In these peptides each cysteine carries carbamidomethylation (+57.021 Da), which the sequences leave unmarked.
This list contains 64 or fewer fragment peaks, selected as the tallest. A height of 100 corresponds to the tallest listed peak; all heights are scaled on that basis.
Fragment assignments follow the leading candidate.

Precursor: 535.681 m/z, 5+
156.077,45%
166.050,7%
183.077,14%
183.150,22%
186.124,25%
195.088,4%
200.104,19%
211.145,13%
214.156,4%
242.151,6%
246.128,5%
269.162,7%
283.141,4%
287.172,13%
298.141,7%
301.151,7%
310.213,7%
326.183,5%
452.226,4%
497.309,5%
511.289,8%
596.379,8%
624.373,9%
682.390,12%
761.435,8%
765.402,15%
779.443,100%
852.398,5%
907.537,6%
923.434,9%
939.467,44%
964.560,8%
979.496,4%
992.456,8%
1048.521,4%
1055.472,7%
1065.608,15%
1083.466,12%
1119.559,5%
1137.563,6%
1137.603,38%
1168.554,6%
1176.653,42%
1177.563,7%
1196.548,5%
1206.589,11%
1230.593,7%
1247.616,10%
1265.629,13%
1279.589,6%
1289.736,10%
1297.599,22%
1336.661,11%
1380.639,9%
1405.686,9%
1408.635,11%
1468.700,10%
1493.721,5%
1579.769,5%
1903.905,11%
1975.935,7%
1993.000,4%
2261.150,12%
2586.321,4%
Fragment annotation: [(779.44, "y8"), (156.08, "y1"), (939.47, "b18-H2O++"), (186.12, "GK internal"), (183.15, "PI-CO internal"), (200.10, "b2"), (1065.61, "y11"), (183.08, "b2-NH3"), (211.15, "PI internal"), (1265.63, "b12"), (287.17, "TGK internal"), (682.39, "y7"), (2261.15, "y22"), (1336.66, "b13"), (1247.62, "b12-H2O"), (511.29, "PIVSGG internal"), (761.44, "y8-H2O"), (964.56, "y10"), (301.15, "b3"), (310.21, "PIV internal"), (269.16, "y2"), (907.54, "y9"), (326.18, "y3"), (2586.32, "y25-NH3"), (1993.00, "b19"), (195.09, "GH internal"), (283.14, "b3-H2O"), (452.23, "y5-H2O")]
Assignment: AQTIGHLDRDASACITGKPIVSGGIH [99%]
Mods: only the fixed ones
Formula: C113H188N36O37S
Calculated monoisotopic mass: 2673.3657 Da
Matched intensity: 56%
Backbone bonds with an ion: 13 of 25
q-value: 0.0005
Protein match: Glutamate dehydrogenase (gdh-1, Q23621)
Taxon: Caenorhabditis elegans
Specificity: one end was not made by the enzyme
Stretches of unproven order: A1-Q2, G5-S12, C14-I15, I20-G23

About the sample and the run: Sample: Caenorhabditis elegans. Experimental condition: strain: syp-4::ha(ie29); gfp::cosa-1(meIs8); genotype: HA-tagged SYP-4, GFP-tagged COSA-1; material: meiotic nuclei from germline; time: young adult (48 hours after L1); medium: peptone-enriched nematode growth medium with E. coli OP50; treatment: bait: anti-HA antibody (SYP-4::HA); extract: anti-HA immunoprecipitation, in-gel digestion. Digested with chymotrypsin.